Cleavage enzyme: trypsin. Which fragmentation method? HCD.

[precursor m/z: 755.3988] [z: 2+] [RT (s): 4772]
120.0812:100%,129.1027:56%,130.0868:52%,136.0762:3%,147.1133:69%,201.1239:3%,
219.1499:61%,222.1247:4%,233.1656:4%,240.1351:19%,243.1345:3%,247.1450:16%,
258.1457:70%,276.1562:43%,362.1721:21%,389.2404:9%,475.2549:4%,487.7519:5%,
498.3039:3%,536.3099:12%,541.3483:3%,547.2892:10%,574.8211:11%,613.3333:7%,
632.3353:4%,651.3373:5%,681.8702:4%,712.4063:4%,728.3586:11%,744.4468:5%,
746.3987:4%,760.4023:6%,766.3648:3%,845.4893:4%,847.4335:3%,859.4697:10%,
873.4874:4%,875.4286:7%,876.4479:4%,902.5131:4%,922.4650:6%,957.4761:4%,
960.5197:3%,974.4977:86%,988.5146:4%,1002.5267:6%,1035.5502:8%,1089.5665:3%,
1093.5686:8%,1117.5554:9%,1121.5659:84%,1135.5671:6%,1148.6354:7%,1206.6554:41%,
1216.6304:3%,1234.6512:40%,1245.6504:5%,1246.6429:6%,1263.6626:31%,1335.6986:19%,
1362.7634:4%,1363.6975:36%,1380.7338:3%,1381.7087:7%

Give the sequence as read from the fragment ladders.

For the precursor at m/z 755.3988 in charge state 2+, the neutral mass is 1508.783 Da.

y-ion series, C-terminus onward, starting at 19.018 (water plus a proton):
y1 147.1133: +128.0955 = K
y2 276.1562: +129.0429 = E
y3 389.2404: +113.0842 = L/I
y4 536.3099: +147.0695 = F
y5 651.3373: +115.0274 = D
y6 766.3648: +115.0275 = D
y7 922.4650: +156.1002 = R
y8 1035.5502: +113.0852 = L/I
y9 1148.6354: +113.0852 = L/I
y10 1263.6626: +115.0272 = D
Difference between MH+ and the last y ion: 246.13 = perhaps F + V (order unknown)

b ions, from the N-terminus, starting at a proton (1.007):
b2 247.1450: +246.1377 = perhaps F + V (order unknown)
b3 362.1721: +115.0271 = D
b4 475.2549: +113.0828 = L/I
b6 744.4468: +269.1919 = perhaps L/I + R (order unknown)
b7 859.4697: +115.0229 = D
b8 974.4977: +115.0280 = D
b9 1121.5659: +147.0682 = F
b10 1234.6512: +113.0853 = L/I
b11 1363.6975: +129.0463 = E
Going from the last b ion to the whole peptide (MH+ minus water): 128.08 = K

The steps fix [246.1377]DLLRDDFLEK, where a mass stands for residues that they leave open. Leu and Ile weigh the same, so both are written L.

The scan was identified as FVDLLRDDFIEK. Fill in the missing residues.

246.1377 = FV (calculated 246.137)
Its calculated mass is 1508.787 Da, and the precursor gives 1508.783.

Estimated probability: 99%
Labelled peaks: 120.0812 imm F, 129.1027 y1-H2O, 130.0868 y1-NH3, 147.1133 y1, 219.1499 a2, 243.1345 IE internal, 247.1450 b2, 258.1457 y2-H2O, 276.1562 y2, 362.1721 b3, 389.2404 y3, 475.2549 b4, 487.7519 b8++, 498.3039 DLLR internal, 536.3099 y4, 574.8211 y9++, 632.3353 y10++, 651.3373 y5, 681.8702 y11++, 744.4468 b6, 746.3987 precursor-H2O++, 766.3648 y6, 859.4697 b7, 922.4650 y7, 957.4761 b8-NH3, 974.4977 b8, 1035.5502 y8, 1093.5686 a9, 1121.5659 b9, 1148.6354 y9, 1206.6554 a10, 1216.6304 b10-H2O, 1234.6512 b10, 1245.6504 y10-H2O, 1246.6429 y10-NH3, 1263.6626 y10, 1335.6986 a11, 1363.6975 b11